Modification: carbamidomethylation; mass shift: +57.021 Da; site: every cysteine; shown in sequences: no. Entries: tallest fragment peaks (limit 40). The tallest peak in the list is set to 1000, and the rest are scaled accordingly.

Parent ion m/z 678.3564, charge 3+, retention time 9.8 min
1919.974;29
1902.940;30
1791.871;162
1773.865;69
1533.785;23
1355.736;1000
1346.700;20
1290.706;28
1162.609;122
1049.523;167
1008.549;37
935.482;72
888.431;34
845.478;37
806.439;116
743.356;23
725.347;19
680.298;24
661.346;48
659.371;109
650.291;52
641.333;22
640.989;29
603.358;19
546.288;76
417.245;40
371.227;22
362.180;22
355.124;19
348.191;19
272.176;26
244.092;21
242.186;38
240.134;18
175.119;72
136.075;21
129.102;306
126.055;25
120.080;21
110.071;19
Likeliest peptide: LKEENEKLNEFLELER (high)
Elemental formula: C89H145N23O31
Error: -0.2 ppm
Matched intensity: 41%
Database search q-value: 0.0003
Stretches of unproven order: N5-E6, L14-E15
Peak identities: y1 at 175.119; y3 at 417.245; y4 at 546.288; y5 at 659.371; y6 at 806.439; y7 at 935.482; y8 at 1049.523; y9 at 1162.609; y10 at 1290.706; y12 at 1533.785; y14 at 1791.871; y15 at 1919.974; b2 at 242.186; b3 at 371.227; b6 at 743.356; y14-H2O at 1773.865; y15-NH3 at 1902.940; b6-H2O at 725.347; EN internal at 244.092; imm(F) at 120.080

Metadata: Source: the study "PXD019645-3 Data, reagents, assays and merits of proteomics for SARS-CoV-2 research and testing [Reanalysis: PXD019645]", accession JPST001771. Conditions of this sample: material: cells. The digestion used trypsin. MS used: Orbitrap Fusion Lumos.